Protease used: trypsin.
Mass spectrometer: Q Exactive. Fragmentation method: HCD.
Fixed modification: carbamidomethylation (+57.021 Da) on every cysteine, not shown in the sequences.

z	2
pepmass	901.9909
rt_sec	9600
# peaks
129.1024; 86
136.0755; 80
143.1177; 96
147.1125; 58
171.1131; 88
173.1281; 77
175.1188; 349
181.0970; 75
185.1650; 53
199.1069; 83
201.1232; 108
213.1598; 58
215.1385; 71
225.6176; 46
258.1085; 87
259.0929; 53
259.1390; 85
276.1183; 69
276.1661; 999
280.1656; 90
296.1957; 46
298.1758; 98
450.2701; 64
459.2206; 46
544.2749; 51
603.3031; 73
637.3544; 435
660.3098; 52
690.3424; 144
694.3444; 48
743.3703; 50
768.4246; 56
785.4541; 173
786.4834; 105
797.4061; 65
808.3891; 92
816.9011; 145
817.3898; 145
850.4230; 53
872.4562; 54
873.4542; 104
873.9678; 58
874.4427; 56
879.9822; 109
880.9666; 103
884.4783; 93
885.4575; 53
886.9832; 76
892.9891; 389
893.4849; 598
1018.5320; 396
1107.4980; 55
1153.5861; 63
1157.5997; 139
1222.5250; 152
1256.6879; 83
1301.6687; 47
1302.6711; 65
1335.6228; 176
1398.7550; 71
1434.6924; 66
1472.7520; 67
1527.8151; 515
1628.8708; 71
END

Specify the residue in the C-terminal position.
Arginine [R].

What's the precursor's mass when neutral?
The calculation (m/z − 1.00728) × 2 returns 1801.967 Da.

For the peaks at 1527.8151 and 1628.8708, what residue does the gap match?
With a residue mass of 101.0477, threonine (T) matches the gap of 101.0557.

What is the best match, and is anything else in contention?
LSISEVRPINFAAETR (high)

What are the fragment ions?
173.13: a2, 175.12: y1, 201.12: b2, 259.14: y2-NH3, 276.17: y2, 296.20: b3-H2O, 459.22: y4-NH3, 637.35: y11(2+), 694.34: y6, 768.42: b7-NH3, 785.45: b7, 808.39: y7, 892.99: precursor-H2O(2+), 893.48: precursor-NH3(2+), 1018.53: y9, 1157.60: y10-NH3, 1256.69: b11, 1398.76: b13, 1472.75: y13-NH3, 1527.82: b14, 1628.87: b15

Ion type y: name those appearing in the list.
y1, y2, y6, y7, y9 and y11.